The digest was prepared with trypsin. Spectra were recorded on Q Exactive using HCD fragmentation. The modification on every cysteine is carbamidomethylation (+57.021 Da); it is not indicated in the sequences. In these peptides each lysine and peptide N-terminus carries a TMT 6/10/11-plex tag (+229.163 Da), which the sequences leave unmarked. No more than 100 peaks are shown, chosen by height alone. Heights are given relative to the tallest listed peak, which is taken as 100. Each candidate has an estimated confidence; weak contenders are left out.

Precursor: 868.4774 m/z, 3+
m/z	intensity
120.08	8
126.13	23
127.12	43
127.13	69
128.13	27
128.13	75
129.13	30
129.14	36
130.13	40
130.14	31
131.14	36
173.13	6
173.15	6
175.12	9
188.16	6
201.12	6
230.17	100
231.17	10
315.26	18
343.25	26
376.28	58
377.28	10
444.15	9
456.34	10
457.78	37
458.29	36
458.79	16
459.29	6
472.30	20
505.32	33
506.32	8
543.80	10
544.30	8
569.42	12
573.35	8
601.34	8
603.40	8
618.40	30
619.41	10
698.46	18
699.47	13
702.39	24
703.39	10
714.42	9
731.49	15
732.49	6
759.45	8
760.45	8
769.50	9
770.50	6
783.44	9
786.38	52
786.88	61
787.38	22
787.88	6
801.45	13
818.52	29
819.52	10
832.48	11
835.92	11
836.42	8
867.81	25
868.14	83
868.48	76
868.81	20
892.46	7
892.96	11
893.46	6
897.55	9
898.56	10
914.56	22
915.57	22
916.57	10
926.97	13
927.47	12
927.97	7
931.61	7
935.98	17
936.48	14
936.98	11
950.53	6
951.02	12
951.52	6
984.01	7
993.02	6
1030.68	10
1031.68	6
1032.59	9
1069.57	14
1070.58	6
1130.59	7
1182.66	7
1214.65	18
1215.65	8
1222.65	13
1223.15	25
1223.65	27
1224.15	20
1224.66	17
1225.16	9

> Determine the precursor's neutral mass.
2602.410 Da; that is (m/z − 1.00728) times 3.

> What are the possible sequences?
LEELSLEGNPFLTVNDNLK
Probability correct: 0.90

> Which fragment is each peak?
- 120.08: imm F
- 126.13: tag reporter
- 127.12: tag reporter
- 127.13: tag reporter
- 128.13: tag reporter
- 128.13: tag reporter
- 129.13: tag reporter
- 129.14: tag reporter
- 130.13: tag reporter
- 130.14: tag reporter
- 131.14: tag reporter
- 230.17: tag ion
- 231.17: tag ion 13C
- 315.26: a(1)
- 343.25: b(1)
- 376.28: y(1)
- 377.28: y(1) 13C
- 472.30: b(2)
- 601.34: b(3)
- 603.40: y(3)
- 714.42: b(4)
- 783.44: b(5)-H2O
- 801.45: b(5)
- 832.48: y(5)
- 868.48: parent^3
- 868.81: parent^3 13C
- 1032.59: y(7)
- 1214.65: b(9)
- 1215.65: b(9) 13C

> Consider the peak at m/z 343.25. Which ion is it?
The ion observed at m/z 343.25 is b(1). It represents the first residue (L), charge 1+.

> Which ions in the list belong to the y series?
y1, y3, y5 and y7.

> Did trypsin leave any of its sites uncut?
Missed sites: 0.

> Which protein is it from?
Leucine-rich repeat and WD repeat-containing protein 1 (LRWD1, Q9UFC0), residues 93 to 111.